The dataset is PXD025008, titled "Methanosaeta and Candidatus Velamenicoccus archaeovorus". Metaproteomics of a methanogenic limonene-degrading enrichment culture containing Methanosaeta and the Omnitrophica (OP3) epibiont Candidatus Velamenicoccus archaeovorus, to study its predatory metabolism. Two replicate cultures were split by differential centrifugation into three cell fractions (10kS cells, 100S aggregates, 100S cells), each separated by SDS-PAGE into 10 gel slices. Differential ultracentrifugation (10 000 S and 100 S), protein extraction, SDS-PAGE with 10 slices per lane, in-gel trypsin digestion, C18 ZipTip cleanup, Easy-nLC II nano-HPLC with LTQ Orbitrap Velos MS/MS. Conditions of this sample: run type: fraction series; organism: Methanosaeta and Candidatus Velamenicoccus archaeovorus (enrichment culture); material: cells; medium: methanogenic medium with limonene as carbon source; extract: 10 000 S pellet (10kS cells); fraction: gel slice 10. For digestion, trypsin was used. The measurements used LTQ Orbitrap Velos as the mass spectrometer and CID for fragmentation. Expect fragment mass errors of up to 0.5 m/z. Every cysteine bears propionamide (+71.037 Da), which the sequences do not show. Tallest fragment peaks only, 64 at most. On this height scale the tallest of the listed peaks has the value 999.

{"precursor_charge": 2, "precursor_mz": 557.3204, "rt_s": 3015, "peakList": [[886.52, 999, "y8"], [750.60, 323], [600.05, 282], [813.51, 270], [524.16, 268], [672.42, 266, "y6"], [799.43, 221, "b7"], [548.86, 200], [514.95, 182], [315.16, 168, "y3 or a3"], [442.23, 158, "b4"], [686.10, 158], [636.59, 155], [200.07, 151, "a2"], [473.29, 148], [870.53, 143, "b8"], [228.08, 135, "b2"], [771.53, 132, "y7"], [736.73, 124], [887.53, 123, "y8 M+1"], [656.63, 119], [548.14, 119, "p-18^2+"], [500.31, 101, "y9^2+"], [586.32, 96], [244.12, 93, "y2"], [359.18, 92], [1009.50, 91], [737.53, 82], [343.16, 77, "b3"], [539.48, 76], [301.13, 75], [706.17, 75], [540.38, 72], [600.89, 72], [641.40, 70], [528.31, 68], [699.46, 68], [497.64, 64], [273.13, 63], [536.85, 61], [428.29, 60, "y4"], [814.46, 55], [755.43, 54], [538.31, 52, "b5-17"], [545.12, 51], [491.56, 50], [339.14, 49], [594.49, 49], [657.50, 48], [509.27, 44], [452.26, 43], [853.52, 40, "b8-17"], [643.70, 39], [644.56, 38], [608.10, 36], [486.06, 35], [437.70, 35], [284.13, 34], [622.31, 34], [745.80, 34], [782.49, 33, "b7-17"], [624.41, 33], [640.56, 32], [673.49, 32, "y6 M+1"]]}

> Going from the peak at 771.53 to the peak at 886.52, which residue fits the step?
The spacing of 114.99 matches aspartate (D), whose residue mass is 115.03.

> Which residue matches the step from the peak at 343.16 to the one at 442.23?
Observed difference: 99.07. Matching residue: valine (V). Residue mass: 99.07.

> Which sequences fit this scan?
{"NIDVIMIAPK": "99%"}

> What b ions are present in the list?
b2, b3, b4, b7 and b8.

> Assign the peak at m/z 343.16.
m/z 343.16 represents b3, namely the first 3 residues (NID), charge 1+.

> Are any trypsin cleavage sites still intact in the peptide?
No missed sites.